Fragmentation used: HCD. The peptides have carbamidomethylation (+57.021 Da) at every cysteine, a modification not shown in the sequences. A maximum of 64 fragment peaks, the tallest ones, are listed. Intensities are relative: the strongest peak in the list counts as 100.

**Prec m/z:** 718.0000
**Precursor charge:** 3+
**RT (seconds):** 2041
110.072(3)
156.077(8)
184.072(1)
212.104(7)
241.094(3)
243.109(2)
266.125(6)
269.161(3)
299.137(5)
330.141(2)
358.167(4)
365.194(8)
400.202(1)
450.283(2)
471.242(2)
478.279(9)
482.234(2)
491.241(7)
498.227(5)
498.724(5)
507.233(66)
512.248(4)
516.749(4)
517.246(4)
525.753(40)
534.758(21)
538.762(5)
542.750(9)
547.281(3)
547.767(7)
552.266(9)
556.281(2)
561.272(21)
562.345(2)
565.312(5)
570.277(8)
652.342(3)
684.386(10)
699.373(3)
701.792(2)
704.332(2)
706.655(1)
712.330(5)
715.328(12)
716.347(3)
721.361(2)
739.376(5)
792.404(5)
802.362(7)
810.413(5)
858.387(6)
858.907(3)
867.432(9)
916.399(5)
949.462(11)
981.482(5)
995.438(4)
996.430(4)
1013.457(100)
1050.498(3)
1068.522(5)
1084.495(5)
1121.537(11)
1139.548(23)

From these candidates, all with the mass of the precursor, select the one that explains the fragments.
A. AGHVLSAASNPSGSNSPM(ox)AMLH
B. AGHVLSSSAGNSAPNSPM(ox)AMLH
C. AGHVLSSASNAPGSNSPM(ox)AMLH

Answer: B
Count of matched b and y ions: 12 for A, 25 for B and 14 for C.

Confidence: highly likely
Annotation: 156.08 [y1]; 269.16 [y2]; 400.20 [y3]; 471.24 [y4]; 715.33 [y6]; 358.17 [y6(2+)]; 802.36 [y7]; 916.40 [y8]; 1013.46 [y9]; 507.23 [y9(2+)]; 1084.50 [y10]; 542.75 [y10(2+)]; 266.13 [b3]; 365.19 [b4]; 478.28 [b5]; 565.31 [b6]; 652.34 [b7]; 739.38 [b8]; 810.41 [b9]; 867.43 [b10]; 981.48 [b11]; 491.24 [b11(2+)]; 534.76 [b12(2+)]; 1139.55 [b13]; 570.28 [b13(2+)]; 949.46 [y9-64]; 995.44 [y9-18]; 996.43 [y9-17]; 498.23 [y9-18(2+)]; 498.72 [y9-17(2+)]; 721.36 [b8-18]; 792.40 [b9-18]; 482.23 [b11-18(2+)]; 1050.50 [b12-18]; 525.75 [b12-18(2+)]; 1121.54 [b13-18]; 561.27 [b13-18(2+)]; 450.28 [a5]; 712.33 [precursor-17(3+)]; 212.10 [internal PN]; 243.11 [internal AGN]; 299.14 [internal PNS]; 330.14 [internal SAGN]; 110.07 [imm. H]